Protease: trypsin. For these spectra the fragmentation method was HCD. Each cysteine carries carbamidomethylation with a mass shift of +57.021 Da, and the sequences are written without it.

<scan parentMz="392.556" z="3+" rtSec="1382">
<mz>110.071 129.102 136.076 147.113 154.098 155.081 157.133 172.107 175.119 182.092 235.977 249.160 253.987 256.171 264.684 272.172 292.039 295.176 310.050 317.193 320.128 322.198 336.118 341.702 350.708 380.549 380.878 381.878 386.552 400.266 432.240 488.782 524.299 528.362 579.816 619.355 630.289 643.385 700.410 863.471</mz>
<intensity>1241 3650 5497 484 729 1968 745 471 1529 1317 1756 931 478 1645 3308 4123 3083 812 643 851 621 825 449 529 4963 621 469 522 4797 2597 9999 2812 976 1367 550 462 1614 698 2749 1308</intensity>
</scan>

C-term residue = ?
Residue: arginine (R).

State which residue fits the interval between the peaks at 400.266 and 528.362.
Gap 128.096: lysine (K), residue mass 128.095.

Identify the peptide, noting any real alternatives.
1. QALYGDKKPR (prob. 99%)

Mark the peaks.
175.119: y1; 272.172: y2; 400.266: y3; 528.362: y4; 264.684: y4 2+; 643.385: y5; 322.198: y5 2+; 700.410: y6; 350.708: y6 2+; 863.471: y7; 432.240: y7 2+; 488.782: y8 2+; 524.299: y9 2+; 256.171: y4-NH3 2+; 341.702: y6-H2O 2+; 182.092: b2-H2O; 295.176: b3-H2O; 630.289: b6-H2O; 172.107: a2; 386.552: parent-H2O 3+; 336.118: internal YGD; 136.076: Imm-Y

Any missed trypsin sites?
1 skipped, after K7.

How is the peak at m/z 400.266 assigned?
It is y3 at m/z 400.266: the last 3 residues (KPR), charge 1+.

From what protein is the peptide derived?
Regulation of nuclear pre-mRNA domain-containing protein 1A (RPRD1A, Q96P16), residues 127 to 136.

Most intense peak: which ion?
The peak at m/z 432.240 is assigned to y7 2+, which represents the last 7 residues (YGDKKPR), charge 2+.